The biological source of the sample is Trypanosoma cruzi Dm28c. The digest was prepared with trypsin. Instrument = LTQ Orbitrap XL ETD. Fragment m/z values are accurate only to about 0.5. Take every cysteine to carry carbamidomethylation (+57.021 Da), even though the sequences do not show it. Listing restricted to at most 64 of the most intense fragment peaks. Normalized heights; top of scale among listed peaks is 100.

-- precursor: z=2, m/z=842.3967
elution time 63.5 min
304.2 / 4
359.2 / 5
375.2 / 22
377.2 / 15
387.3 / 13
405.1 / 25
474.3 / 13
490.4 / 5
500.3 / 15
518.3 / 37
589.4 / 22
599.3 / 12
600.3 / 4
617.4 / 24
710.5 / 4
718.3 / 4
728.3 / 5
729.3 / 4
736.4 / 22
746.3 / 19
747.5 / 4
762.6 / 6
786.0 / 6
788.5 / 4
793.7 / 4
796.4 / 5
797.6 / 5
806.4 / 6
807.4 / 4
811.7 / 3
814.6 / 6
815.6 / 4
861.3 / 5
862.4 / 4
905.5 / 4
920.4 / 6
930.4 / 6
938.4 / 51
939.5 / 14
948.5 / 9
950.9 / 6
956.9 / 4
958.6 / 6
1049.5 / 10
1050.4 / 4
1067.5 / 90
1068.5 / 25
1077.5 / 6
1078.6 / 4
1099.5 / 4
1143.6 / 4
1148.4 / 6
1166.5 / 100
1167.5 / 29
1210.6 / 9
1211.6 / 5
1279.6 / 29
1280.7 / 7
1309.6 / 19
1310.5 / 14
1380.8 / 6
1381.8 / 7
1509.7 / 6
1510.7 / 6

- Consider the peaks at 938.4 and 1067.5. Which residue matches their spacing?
  The match is glutamate (E): gap 129.1, residue mass 129.0.

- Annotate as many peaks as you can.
  y2 +ER 304.2, y3 +A 375.2, y4 +V 474.3, y6 +FD 736.4, y8 +DS 938.4, y9 +E 1067.5, y10 +V 1166.5, y11 +I 1279.6, y14(2+) +SGF 786.0, b4 405.1, b5 +I 518.3, b6 +V 617.4, b7 +E 746.3, b8 +D 861.3, b9 +S 948.5, b11 +FD 1210.6, b12 +V 1309.6, b14 +AE 1509.7, y7-NH3 806.4, y8-H2O 920.4, y9-H2O 1049.5, b4-H2O 387.3, b5-H2O 500.3, b6-H2O 599.3, b7-H2O 728.3, b9-H2O 930.4, b10-H2O 1077.5, a4 377.2, a5 490.4, y5 or a6 589.4, y8 isotope 939.5, y9 isotope 1068.5, b10-H2O isotope 1078.6, y10 isotope 1167.5, b11 isotope 1211.6, y11 isotope 1280.7, b12 isotope 1310.5, b14 isotope 1510.7

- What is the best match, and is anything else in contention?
  (ac)-ASGFIVEDSFDVAER, probability 0.85

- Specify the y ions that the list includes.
  y2, y3, y4, y6, y8, y9, y10, y11 and y14.